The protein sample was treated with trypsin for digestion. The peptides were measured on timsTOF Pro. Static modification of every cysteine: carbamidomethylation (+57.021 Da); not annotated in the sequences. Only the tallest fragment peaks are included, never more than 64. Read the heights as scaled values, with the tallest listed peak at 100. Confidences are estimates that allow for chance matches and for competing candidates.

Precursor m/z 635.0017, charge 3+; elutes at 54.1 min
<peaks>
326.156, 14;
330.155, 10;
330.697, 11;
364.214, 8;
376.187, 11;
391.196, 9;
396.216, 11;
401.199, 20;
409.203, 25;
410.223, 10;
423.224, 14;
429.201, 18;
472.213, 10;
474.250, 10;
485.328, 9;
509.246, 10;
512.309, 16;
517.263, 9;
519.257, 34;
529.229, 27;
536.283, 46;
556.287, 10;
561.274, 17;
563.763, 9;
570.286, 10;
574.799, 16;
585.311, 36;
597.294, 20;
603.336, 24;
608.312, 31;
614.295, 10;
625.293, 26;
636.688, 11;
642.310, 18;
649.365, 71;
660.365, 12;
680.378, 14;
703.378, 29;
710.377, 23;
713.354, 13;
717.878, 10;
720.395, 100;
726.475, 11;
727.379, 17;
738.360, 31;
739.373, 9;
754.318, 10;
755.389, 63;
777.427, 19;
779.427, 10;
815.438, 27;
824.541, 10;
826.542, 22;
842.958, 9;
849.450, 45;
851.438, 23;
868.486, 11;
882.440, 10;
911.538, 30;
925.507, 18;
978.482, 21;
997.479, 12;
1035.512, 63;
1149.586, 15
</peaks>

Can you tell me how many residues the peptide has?
Its length is 17 residues.

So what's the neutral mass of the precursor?
First m/z − 1.00728, then × 3: 1901.983 Da.

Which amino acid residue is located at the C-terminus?
K = lysine.

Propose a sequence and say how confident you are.
LENDLGILGEEALQNFK
Confidence: confident

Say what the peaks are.
ion	m/z
y4	536.283
y5	649.365
y6	720.395
y7	849.450
y8	978.482
y9	1035.512
y10^2+	574.799
b4	472.213
b6	642.310
b7	755.389
b8	868.486
b9	925.507
y3-NH3	391.196
y4-NH3	519.257
y6-NH3	703.378
y9-H2O^2+	509.246
b6-NH3	625.293
b7-NH3	738.360
b8-NH3	851.438
internal LGEE	429.201